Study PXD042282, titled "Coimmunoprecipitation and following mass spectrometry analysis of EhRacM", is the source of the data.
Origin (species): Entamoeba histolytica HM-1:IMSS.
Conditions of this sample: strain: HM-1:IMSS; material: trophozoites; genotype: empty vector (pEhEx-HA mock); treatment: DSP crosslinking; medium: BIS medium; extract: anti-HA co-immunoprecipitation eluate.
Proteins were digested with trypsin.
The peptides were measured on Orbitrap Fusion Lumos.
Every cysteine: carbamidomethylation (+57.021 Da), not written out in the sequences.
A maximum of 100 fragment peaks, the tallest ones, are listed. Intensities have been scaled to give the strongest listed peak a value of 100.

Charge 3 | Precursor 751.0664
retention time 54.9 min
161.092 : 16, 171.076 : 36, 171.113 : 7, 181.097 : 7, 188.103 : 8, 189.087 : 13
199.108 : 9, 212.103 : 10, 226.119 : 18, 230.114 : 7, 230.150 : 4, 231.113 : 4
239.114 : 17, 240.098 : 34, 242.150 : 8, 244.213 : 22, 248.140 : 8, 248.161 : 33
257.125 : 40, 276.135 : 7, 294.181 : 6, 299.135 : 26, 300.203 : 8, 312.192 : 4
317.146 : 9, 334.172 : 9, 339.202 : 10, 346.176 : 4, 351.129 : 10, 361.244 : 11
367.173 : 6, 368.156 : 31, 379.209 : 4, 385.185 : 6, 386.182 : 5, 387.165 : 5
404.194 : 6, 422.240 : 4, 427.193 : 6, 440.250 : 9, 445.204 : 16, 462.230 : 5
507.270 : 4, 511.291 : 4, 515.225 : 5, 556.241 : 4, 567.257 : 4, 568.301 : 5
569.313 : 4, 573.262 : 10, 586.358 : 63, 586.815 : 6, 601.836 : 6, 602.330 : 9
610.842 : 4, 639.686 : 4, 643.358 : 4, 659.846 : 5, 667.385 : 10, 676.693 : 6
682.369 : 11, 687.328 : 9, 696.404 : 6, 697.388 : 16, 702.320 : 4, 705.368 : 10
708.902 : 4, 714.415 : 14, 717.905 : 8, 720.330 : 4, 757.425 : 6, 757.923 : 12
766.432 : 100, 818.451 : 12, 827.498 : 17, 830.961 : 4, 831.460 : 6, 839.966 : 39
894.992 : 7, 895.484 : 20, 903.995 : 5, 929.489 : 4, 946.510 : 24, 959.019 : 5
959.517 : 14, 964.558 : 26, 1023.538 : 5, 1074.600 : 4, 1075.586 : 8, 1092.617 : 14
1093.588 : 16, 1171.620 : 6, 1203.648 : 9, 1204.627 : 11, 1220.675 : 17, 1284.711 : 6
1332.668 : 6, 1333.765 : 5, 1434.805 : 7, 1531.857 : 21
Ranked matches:
* STQQQFPTIQQHIQPQITK | very high
Elemental formula: C99H159N29O31 | Share of listed intensity explained: 73% | From protein: Actin, putative (EHI_008780, C4M0P2) | Organism: Entamoeba histolytica | Observed mass: 2250.177 Da
Peak assignments: y2 248.161 | y3 361.244 | y5 586.358 | y6 714.415 | y7 827.498 | y8 964.558 | y9 1092.617 | y10 1220.675 | y10^2+ 610.842 | y11 1333.765 | y11^2+ 667.385 | y12 1434.805 | y12^2+ 717.905 | y13 1531.857 | y13^2+ 766.432 | y14^2+ 839.966 | y15^2+ 903.995 | b2 189.087 | b3 317.146 | b4 445.204 | b5 573.262 | b6 720.330 | y2-18 230.150 | y6-18 696.404 | y6-17 697.388 | y9-18 1074.600 | y9-17 1075.586 | y10-17 1203.648 | y10-18^2+ 601.836 | y10-17^2+ 602.330 | y12-18^2+ 708.902 | y13-18^2+ 757.425 | y13-17^2+ 757.923 | y14-18^2+ 830.961 | y14-17^2+ 831.460 | y15-18^2+ 894.992 | y15-17^2+ 895.484 | y16-18^2+ 959.019 | y16-17^2+ 959.517 | y17-17^2+ 1023.538 | b2-18 171.076 | b3-18 299.135 | b4-18 427.193 | b5-17 556.241 | b6-18 702.320 | a2 161.092 | internal PT-28 171.113 | internal PT-18 181.097 | internal PT 199.108 | internal TQ-18 212.103 | internal QP 226.119 | internal TQ 230.114 | internal IQ 242.150 | internal QF-28 248.140 | internal QQ 257.125 | internal QF 276.135 | internal PTI-18 294.181 | internal PTI 312.192 | internal IQP 339.202 | internal FPT 346.176 | internal QHI 379.209 | internal QQQ 385.185 | internal QQF 404.194 | internal PTIQ 440.250 | internal IQQH 507.270 | internal PTIQQH 705.368